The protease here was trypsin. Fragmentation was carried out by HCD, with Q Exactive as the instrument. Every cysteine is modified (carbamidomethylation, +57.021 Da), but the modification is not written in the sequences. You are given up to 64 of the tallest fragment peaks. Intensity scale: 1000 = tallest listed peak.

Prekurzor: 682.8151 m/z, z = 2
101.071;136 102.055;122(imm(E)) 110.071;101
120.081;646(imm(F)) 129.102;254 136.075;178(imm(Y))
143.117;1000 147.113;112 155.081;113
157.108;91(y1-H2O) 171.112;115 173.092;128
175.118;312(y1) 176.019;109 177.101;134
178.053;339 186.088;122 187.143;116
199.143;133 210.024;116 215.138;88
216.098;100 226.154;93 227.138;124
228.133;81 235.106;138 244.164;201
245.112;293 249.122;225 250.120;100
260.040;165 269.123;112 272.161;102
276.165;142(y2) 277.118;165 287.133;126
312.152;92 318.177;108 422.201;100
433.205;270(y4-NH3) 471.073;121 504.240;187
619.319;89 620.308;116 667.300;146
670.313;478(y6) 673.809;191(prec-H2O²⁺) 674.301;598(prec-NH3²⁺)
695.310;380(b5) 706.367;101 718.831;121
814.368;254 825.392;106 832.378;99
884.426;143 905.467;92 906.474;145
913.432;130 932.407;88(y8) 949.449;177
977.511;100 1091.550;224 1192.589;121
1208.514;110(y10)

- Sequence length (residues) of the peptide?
  The peptide has 11 residues.

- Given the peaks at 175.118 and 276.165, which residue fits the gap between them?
  That is a gap of 101.047, so it matches threonine (T) (residue mass 101.048).

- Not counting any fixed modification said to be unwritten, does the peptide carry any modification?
  Negative.

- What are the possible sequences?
  - RFEFDGYSSTR (prob. 0.99)